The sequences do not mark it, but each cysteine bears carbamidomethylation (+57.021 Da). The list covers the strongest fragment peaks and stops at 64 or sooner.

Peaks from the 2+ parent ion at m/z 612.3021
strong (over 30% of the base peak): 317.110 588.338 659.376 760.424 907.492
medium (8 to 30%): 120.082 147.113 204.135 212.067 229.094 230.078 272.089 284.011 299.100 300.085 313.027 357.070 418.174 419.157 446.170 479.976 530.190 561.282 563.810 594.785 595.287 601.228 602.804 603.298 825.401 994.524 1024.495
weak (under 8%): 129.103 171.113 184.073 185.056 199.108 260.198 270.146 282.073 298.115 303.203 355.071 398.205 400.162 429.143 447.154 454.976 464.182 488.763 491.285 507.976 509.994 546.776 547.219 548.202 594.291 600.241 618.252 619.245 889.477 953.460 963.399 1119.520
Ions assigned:
147.113 y1
204.135 y2
303.203 y3
491.285 y5
588.338 y6
659.376 y7
760.424 y8
907.492 y9
994.524 y10
230.078 b2
317.110 b3
464.182 b4
129.103 y1-H2O
889.477 y9-H2O
488.763 y10-H2O 2+
212.067 b2-H2O
299.100 b3-H2O
300.085 b3-NH3
446.170 b4-H2O
447.154 b4-NH3
547.219 b5-H2O
548.202 b5-NH3
618.252 b6-H2O
619.245 b6-NH3
603.298 parent-H2O 2+
270.146 internal-TAP
120.082 immonium F
Best hit: NN(+0.98)SFTAPSTVGK, probability 60% or N(+0.98)NSFTAPSTVGK, probability 40%
Positional isomers that this scan does not fully resolve.
From protein: Poly(A)-specific ribonuclease PARN (PARN, O95453); Position in protein: 555-566; Protein's organism: Homo sapiens

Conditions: The sample analysed here came from Homo sapiens. Proteolysis was carried out with trypsin. MS/MS fragmentation: HCD.